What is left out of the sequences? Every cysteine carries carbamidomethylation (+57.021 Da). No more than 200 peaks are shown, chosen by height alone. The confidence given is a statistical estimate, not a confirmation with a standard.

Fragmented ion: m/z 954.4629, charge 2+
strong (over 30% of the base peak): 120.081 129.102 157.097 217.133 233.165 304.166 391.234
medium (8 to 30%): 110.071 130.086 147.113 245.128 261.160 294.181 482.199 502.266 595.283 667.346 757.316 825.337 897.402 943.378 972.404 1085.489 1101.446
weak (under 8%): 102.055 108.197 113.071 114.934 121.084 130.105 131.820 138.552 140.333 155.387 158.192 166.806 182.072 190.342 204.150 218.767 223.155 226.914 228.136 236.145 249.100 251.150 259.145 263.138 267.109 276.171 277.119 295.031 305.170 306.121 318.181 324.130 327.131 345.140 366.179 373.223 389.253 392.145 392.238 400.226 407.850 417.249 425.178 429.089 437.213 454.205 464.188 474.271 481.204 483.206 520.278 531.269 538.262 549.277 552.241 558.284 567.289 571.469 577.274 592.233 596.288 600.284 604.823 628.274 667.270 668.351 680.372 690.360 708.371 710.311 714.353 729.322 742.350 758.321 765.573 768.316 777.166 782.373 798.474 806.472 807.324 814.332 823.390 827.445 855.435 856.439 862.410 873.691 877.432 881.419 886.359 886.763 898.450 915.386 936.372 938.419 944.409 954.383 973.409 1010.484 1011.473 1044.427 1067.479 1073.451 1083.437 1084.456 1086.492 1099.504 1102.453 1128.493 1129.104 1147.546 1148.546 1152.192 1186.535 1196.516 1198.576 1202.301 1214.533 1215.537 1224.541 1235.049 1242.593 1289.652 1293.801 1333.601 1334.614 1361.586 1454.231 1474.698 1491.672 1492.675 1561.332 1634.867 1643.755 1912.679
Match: [Carbamyl]-IFIGTGEHIDDFEPFK
Estimated probability: 0.99
Modified residues: carbamylation on the N-terminus
Calculated monoisotopic mass: 1906.9101 Da
Precursor error: +0.6 ppm
Protein: Signal recognition particle subunit SRP54 (SRP54, P61011)
Position in protein: 271-286
Species: Homo sapiens
Fragment matches:
120.08  imm. F
129.10  a1
391.23  y3
304.17  b2
157.10  b1
233.17  internal-FI-CO
217.13  internal-PF-CO
147.11  y1
294.18  y2
110.07  imm. H
245.13  internal-PF
261.16  internal-FI
130.09  y1-NH3
897.40  y7
502.27  y4-H2O
667.35  y5
392.24  y3 isotope
276.17  a2
782.37  y6
1010.48  y8
251.15  internal-HI
481.20  internal-HIDD
417.25  b3
318.18  internal-FIG
1491.67  y13
1147.55  y9
1333.60  y11
121.08  imm. F isotope
324.13  internal-GEH
305.17  b2 isotope
223.16  internal-HI-CO
1492.68  y13 isotope
425.18  internal-TGEH
474.27  b4
373.22  y3-H2O
520.28  y4
1148.55  y9 isotope
277.12  internal-FE
102.06  imm. E
898.45  b8
366.18  internal-HID
306.12  internal-GEH-H2O
345.14  internal-GTGE
267.11  internal-EH
130.11  a1 isotope
437.21  internal-GEHI
389.25  a3
881.42  b15++
668.35  y5 isotope
249.10  internal-EH-H2O
1334.61  y11 isotope
392.15  internal-DFE

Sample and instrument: The analysed material came from Homo sapiens. Sample details: clinical group: histologically normal; time: adult; material: CD4+ T cells; extract: basic reversed-phase peptide fractionation; method: basic reversed-phase fractionation, LTQ Orbitrap Velos; fraction: 22. Fragmentation method: HCD.